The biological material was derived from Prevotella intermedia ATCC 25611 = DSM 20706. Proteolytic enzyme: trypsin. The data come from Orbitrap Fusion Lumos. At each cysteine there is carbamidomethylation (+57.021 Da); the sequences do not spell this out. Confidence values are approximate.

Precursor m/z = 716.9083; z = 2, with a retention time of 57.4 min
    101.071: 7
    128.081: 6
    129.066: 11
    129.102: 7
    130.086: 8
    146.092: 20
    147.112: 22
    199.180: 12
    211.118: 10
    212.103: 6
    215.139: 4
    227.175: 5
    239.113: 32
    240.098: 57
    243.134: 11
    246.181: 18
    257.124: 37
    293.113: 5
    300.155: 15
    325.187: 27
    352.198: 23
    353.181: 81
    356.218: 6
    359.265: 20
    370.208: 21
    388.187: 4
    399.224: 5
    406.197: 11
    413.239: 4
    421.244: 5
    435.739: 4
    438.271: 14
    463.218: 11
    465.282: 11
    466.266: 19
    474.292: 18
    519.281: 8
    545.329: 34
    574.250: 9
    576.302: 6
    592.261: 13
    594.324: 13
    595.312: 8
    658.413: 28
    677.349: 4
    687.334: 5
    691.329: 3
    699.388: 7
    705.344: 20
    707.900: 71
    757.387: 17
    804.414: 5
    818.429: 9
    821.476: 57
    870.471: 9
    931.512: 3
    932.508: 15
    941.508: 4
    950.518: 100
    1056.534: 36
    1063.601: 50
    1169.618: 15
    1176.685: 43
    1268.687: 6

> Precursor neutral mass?
Evaluating 2 × (m/z − 1.00728) gives 1431.802 Da.

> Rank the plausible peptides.
QQLIEYIADLVK
Match confidence: very strong

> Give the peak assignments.
101.071: a1; 129.102: y1-H2O; 130.086: y1-NH3; 147.112: y1; 199.180: int(LI-CO); 215.139: int(IE-CO); 227.175: int(LI); 239.113: b2-H2O; 240.098: b2-NH3; 243.134: int(IE); 246.181: y2; 257.124: b2; 293.113: int(EY); 300.155: int(IAD); 352.198: b3-H2O; 353.181: b3-NH3; 356.218: int(LIE); 359.265: y3; 370.208: b3; 388.187: int(IEY-H2O); 399.224: int(ADLV); 406.197: int(IEY); 413.239: int(IADL); 463.218: int(YIAD); 465.282: b4-H2O; 466.266: b4-NH3; 474.292: y4; 519.281: int(LIEY); 545.329: y5; 594.324: b5-H2O; 595.312: b5-NH3; 658.413: y6; 707.900: prec-H2O++; 757.387: b6-H2O; 821.476: y7; 870.471: b7-H2O; 932.508: y8-H2O; 941.508: b8-H2O; 950.518: y8; 1056.534: b9-H2O; 1063.601: y9; 1169.618: b10-H2O; 1176.685: y10; 1268.687: b11-H2O

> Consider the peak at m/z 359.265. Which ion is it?
The ion at m/z 359.265 is y3, corresponding to the last 3 residues (LVK), charge 1+.

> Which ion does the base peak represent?
m/z 950.518 is due to y8, that is, the last 8 residues (EYIADLVK), charge 1+.

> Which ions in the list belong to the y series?
y1, y2, y3, y4, y5, y6, y7, y8, y9 and y10.

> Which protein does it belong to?
DNA gyrase subunit A (gyrA, A0A2D3LLD3), residues 273 to 284 (shared; other genes: 1).